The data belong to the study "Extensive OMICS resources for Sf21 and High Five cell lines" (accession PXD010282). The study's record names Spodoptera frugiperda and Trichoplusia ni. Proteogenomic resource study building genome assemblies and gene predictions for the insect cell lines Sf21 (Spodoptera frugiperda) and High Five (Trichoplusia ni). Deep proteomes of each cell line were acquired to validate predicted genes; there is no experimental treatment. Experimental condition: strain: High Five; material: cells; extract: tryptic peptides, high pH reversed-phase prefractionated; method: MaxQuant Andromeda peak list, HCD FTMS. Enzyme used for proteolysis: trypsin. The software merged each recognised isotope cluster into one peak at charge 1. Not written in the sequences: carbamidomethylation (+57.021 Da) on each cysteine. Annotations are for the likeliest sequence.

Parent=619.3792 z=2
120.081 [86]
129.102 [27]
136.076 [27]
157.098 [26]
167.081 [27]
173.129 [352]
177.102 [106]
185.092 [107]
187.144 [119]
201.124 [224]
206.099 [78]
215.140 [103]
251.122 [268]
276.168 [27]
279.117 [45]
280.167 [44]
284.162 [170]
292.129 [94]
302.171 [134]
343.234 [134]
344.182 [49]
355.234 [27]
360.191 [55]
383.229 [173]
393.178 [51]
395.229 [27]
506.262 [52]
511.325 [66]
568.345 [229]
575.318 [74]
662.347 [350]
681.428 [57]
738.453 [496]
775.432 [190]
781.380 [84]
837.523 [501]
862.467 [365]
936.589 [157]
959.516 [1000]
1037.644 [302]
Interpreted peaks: 343.234 -> y3 | 511.325 -> y5 | 568.345 -> y6 | 681.428 -> y7 | 738.453 -> y8 | 837.523 -> y9 | 936.589 -> y10 | 1037.644 -> y11 | 201.124 -> b2 | 302.171 -> b3 | 129.102 -> y1-H2O | 276.168 -> y6-NH3++ | 284.162 -> b3-H2O | 383.229 -> b4-H2O | 173.129 -> a2 | 157.098 -> internal VG | 187.144 -> internal IT-CO | 215.140 -> internal IT
Candidate: SITVVGIGPAPVK (near certain, 99%)
Molecular formula: C57H100N14O16 | Monoisotopic mass: 1236.7442 Da | Cleavages seen: 8 of 12 | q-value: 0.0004 | Source protein: peptidyl-tRNA hydrolase (LOC113502996, A0A7E5WIN9) | Residues: 137-149 | Precursor neutral mass: 1236.744 Da